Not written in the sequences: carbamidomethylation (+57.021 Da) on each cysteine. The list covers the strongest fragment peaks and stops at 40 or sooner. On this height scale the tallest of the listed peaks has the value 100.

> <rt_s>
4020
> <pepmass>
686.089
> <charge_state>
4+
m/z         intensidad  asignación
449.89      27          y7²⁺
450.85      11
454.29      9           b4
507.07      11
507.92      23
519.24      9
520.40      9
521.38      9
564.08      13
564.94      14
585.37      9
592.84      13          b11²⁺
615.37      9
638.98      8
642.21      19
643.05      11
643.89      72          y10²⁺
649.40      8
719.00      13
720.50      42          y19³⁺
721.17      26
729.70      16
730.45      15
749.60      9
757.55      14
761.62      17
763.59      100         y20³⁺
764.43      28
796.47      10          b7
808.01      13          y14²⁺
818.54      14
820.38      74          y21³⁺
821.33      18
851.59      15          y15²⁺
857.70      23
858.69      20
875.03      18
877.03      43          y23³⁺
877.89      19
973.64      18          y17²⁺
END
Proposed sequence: LGLK(ac)EGRPFSGVTACLDFCAHAHR
Chance of being right: 90%
Other candidates: (ac)-LGLKEGRPFSGVTACLDFCAHAHR [10%]
Too few site-determining ions to place the modification firmly.
PTMs: acetylation on K4; Elemental formula: C119H185N37O34S2; Matched intensity: 51%; Backbone bonds with an ion: 10 of 23; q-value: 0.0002; From protein: Methylcytosine dioxygenase TET2 (TET2, Q6N021); Location: 1360-1383; Measured neutral mass: 2740.327 Da; Stretches of unproven order: G2-L3, G6-R7, P8-F9, V12-A14, C15-D17, F18-R24

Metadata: Digestion of the proteins employed trypsin. MS/MS on LTQ Orbitrap Elite, fragmentation by CID. MS2 resolution: low (0.5 m/z tolerance).